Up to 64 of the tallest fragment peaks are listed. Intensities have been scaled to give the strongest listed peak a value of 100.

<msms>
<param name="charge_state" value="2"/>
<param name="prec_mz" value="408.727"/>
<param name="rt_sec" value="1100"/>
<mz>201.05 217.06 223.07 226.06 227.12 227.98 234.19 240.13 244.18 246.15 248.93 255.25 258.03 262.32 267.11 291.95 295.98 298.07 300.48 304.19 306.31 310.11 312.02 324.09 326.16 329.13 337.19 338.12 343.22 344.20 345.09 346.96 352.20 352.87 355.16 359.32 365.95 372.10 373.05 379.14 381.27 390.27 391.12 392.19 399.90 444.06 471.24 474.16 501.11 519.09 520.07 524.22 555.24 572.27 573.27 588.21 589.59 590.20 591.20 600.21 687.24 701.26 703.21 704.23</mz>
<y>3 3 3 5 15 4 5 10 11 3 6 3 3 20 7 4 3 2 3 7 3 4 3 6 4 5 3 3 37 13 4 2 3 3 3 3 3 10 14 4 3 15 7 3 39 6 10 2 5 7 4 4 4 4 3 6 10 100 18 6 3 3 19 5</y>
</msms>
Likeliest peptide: LIAEQDK 99%
Elemental formula: C35H61N9O13
Bonds covered: 5 of 6
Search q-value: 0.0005
Fragment ions:
m/z 227.12: b2
m/z 244.18: y2-H2O
m/z 262.32: y2
m/z 298.07: b3
m/z 343.22: y6-H2O 2+
m/z 372.10: y3-H2O
m/z 373.05: y3-NH3
m/z 390.27: y3
m/z 399.90: precursor-H2O 2+
m/z 519.09: y4
m/z 555.24: b5
m/z 590.20: y5
m/z 591.20: y5 isotope
m/z 703.21: y6
m/z 704.23: y6 isotope

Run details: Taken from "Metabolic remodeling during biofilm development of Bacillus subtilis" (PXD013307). The sample material stems from Bacillus subtilis subsp. subtilis NCIB 3610 = ATCC 6051 = DSM 10. Sample details: strain: NCIB 3610; material: pellicle biofilm cells; time: 28 h. Protein cleavage by trypsin. Which fragmentation method? HCD. Low-resolution MS/MS; allow 0.5 m/z on fragment masses.